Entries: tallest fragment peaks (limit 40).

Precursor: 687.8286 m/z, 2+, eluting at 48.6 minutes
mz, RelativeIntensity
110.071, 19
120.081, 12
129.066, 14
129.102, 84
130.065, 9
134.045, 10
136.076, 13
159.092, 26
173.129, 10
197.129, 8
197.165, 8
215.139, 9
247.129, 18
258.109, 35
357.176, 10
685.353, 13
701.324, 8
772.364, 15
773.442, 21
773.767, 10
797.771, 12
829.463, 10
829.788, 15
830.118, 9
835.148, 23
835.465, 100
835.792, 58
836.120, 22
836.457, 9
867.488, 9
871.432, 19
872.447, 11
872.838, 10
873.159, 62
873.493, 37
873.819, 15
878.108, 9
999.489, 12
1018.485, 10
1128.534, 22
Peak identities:
134.045  y1
247.129  y2
1018.485  y8
129.066  b2
258.109  b3
357.176  b4
685.353  b7
871.432  b8
999.489  b9
1128.534  b10
159.092  W immonium
Sequences that fit:
- AGEVAKEWQELD: 99%
Monoisotopic mass: 1373.6463 Da | Precursor mass error: -2.7 ppm | Source protein: 26S proteasome non-ATPase regulatory subunit 2 (PSMD2, Q13200) | Organism: Homo sapiens | Measured neutral mass: 1373.643 Da

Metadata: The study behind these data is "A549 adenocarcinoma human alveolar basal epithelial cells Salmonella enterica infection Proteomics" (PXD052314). The study covers Escherichia coli and Homo sapiens. Experimental condition: strain: A549; material: cells. The peptides went into the measurement without being digested by a protease. Spectra were recorded on Orbitrap Exploris 480 using HCD fragmentation.